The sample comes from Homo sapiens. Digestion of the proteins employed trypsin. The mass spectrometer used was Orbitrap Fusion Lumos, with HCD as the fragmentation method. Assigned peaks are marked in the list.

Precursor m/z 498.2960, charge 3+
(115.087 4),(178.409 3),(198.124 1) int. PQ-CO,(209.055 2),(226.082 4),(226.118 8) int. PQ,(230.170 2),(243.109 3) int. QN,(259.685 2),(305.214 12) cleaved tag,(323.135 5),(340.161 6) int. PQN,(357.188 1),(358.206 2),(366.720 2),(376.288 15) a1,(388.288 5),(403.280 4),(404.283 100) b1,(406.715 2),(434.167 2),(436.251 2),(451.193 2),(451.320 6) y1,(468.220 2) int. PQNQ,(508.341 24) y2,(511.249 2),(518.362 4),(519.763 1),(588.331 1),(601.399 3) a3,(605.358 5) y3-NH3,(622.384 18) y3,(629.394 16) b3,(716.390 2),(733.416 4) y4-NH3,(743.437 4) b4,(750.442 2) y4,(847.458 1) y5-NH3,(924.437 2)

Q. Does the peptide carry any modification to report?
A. Yes. Modification list: a TMTpro tag on the N-terminus and a TMTpro tag on K8.

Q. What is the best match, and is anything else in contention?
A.
1. [+304.2071]-VPQNQNGK[+304.2071] (99%)